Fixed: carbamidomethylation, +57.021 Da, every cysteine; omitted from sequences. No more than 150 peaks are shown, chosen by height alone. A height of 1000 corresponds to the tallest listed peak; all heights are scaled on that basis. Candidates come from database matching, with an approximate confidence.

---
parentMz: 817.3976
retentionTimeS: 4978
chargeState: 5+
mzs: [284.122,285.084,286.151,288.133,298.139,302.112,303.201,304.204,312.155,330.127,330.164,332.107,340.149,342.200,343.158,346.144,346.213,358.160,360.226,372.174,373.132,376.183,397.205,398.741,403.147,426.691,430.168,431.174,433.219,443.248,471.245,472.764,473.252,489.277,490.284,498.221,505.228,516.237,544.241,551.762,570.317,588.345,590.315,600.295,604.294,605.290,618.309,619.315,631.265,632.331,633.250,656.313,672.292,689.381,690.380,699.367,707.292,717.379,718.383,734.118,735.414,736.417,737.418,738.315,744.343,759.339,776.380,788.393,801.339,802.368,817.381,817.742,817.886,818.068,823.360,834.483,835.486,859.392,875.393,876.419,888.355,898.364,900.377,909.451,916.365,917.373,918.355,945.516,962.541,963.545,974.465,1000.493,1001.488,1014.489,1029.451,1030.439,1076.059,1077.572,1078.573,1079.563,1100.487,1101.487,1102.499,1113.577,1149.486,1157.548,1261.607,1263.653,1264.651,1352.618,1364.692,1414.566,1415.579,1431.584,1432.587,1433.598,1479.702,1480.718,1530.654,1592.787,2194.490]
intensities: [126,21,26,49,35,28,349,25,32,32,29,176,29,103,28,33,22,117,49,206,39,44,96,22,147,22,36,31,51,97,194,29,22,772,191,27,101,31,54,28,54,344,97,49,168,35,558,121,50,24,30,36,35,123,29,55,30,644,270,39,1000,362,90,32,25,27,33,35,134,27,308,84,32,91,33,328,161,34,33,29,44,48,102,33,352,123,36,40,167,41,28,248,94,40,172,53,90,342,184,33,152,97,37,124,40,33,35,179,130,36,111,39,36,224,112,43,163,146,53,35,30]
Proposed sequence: FVIEEVPGELMQEDLATDDVM(+15.99)LLDTWDQVFVWVGK 55%; or FVIEEVPGELM(+15.99)QEDLATDDVMLLDTWDQVFVWVGK 30%
Protein: Gelsolin (GSN, P06396)
Peak identities, assuming the first: int(PGE) 284.122, int(VW) 286.151, int(TW) 288.133, int(WD) 302.112, y3 303.201, y3 isotope 304.204, int(LDT-H2O) 312.155, int(DDV) 330.127, int(LDT) 330.164, int(TDD) 332.107, int(EEV-H2O) 340.149, int(VIE) 342.200, int(DQV) 343.158, int(VFV) 346.213, int(EEV) 358.160, b3 360.226, int(IEE) 372.174, int(QED) 373.132, int(PGEL) 397.205, int(WDQ) 430.168, int(TDDV) 431.174, int(FVW) 433.219, int(LLDT) 443.248, int(VIEE) 471.245, y5 588.345, a5 590.315, b5-H2O 600.295, b5 618.309, b5 isotope 619.315, y10 2+ 632.331, a6 689.381, a6 isotope 690.380, b6-H2O 699.367, b6 717.379, b6 isotope 718.383, y6 735.414, y6 isotope 736.417, y6 2nd isotope 737.418, y13-NH3 2+ 788.393, y7 834.483, y7 isotope 835.486, y8-NH3 945.516, y8 962.541, y8 isotope 963.545, b9 1000.493, b9 isotope 1001.488, y9 1077.572, y9 isotope 1078.573, b10 1113.577, y10 1263.653, y10 isotope 1264.651, y11 1364.692

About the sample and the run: The specimen is from Homo sapiens. Sample conditions: run type: fraction series; material: primary fibroblasts, quiescent; genotype: mixed 1:1: Atg5 knockout and wild type with vector; method: SILAC 13C6 Arg/Lys heavy (wild type) vs light (Atg5-/-), high-pH fractionation, Q Exactive; silac mix: heavy wild type plus vector, light Atg5-/-; fraction: fraction 5. Proteolysis: trypsin. Dissociation method: HCD.